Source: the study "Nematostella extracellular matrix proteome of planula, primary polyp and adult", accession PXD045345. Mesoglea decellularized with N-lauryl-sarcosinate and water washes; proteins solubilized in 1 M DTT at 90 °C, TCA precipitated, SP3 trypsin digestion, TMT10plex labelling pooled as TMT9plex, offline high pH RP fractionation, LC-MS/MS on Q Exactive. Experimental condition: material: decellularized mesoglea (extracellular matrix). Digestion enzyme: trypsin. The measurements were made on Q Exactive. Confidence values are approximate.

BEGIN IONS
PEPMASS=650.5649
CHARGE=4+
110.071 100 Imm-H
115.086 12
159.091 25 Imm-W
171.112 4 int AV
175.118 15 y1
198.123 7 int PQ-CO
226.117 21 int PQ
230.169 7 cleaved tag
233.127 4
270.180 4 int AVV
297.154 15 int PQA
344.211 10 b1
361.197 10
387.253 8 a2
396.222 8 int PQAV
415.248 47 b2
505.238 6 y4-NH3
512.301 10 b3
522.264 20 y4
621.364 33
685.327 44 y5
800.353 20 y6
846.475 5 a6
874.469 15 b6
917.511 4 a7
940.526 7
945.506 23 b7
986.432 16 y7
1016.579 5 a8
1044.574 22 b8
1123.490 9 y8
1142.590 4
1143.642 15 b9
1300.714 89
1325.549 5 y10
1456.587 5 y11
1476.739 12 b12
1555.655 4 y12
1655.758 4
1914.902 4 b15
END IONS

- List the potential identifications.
  1. [+229.1629]-NAPHPQAVVMSDHWDYPYSR, 99%

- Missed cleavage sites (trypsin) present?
  Zero missed sites.

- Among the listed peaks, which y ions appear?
  y1, y4, y5, y6, y7, y8, y10, y11 and y12.

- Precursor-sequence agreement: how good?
  The theoretical m/z is 650.5642, which gives an error of +1.1 ppm.

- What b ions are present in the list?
  b1, b2, b3, b6, b7, b8, b9, b12 and b15.